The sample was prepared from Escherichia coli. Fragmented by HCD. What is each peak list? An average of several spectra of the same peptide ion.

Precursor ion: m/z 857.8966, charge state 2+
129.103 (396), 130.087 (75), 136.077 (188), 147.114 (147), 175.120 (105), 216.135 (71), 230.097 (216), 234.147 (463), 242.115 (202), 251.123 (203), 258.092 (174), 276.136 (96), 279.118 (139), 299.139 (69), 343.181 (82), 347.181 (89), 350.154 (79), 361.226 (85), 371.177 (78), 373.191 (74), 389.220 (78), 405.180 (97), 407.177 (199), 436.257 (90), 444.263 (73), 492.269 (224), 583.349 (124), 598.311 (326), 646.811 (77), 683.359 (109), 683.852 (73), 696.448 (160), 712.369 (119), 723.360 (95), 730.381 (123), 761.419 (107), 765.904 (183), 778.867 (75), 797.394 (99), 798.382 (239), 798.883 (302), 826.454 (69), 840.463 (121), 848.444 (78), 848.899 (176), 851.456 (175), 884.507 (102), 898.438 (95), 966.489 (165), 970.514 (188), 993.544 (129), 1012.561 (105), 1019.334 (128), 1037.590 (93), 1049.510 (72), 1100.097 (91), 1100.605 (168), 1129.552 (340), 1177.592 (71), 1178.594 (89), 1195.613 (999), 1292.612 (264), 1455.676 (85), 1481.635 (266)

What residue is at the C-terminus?
It is arginine (R).

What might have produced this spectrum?
GTTYYYDKNWTFR, confident, 99%

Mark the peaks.
immonium Y	136.077
y1	175.120
b3-H2O	242.115
b4-H2O	405.180
y9^2	646.811
y5	723.360
y11^2	778.867
parent-H2O^2	848.899
y6	851.456
y7	966.489
y8	1129.552
y9	1292.612
y10	1455.676